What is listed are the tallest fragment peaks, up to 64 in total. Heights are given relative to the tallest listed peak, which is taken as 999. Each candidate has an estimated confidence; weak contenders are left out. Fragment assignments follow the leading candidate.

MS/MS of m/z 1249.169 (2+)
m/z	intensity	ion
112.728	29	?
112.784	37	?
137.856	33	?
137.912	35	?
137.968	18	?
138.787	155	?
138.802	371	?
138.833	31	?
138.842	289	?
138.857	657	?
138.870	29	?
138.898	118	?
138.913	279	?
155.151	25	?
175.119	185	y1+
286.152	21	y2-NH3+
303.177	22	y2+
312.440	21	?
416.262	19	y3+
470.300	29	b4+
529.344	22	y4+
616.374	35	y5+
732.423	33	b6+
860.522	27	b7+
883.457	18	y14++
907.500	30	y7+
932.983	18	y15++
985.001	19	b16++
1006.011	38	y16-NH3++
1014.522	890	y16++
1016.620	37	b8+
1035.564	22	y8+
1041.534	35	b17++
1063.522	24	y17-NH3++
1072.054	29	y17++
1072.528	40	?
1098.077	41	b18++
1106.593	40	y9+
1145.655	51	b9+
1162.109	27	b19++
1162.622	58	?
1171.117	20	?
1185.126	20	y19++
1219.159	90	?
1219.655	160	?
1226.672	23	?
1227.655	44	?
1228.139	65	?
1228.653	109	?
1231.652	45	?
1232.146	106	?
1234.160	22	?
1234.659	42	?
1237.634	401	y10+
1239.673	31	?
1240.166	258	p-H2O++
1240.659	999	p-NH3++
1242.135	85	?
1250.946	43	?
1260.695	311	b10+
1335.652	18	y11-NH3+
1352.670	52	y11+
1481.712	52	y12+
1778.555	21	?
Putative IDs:
#1 KLLDYVKREDMAQYQSLIQR - 0.99
PTMs: none
Elemental formula: C110H181N31O33S
Calculated monoisotopic mass: 2496.3159 Da
Backbone bonds with an ion: 17 of 19
From protein: Small ribosomal subunit protein uS15 (rpsO, B2UNB0)
Organism: Akkermansia muciniphila
Residues the ladder does not order: Y14-Q15

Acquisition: Organism: Akkermansia muciniphila ATCC BAA-835. Protease used: trypsin. Note that the data were acquired on Orbitrap Exploris 480 with HCD fragmentation.